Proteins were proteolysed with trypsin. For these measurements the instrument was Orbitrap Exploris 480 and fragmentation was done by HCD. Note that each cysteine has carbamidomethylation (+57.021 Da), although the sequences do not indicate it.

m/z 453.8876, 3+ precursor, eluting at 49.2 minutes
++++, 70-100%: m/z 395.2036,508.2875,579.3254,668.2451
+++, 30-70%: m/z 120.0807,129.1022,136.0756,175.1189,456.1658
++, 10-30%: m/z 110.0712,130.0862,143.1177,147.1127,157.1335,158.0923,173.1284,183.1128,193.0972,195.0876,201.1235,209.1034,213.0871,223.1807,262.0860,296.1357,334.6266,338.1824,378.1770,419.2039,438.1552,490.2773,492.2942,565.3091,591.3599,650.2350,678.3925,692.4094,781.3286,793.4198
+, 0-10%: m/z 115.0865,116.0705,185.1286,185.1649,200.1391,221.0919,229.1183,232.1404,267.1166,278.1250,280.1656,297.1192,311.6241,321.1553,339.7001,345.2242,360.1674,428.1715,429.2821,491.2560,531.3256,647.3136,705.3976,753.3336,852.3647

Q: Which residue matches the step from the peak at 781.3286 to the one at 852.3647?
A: The gap equals 71.0361 and corresponds to alanine (A), which has a residue mass of 71.0371.

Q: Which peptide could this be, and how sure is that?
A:
  GHTCPDIALGYR, confident

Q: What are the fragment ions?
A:
immonium H	110.0712
immonium Y	136.0756
internal IA-28	157.1335
y1-17	158.0923
y1	175.1189
internal IA	185.1286
internal GY-28	193.0972
b2	195.0876
internal DI-28	201.1235
internal PD	213.0871
internal GY	221.0919
internal DI	229.1183
internal TC	262.0860
b3-18	278.1250
b3	296.1357
y2-17	321.1553
b6^2	334.6266
y2	338.1824
y3-17	378.1770
y3	395.2036
a4	428.1715
b4-18	438.1552
b4	456.1658
y4-18	490.2773
y4-17	491.2560
y4	508.2875
y5	579.3254
b6-18	650.2350
b6	668.2451
y6	692.4094
a7	753.3336
b7	781.3286
b8	852.3647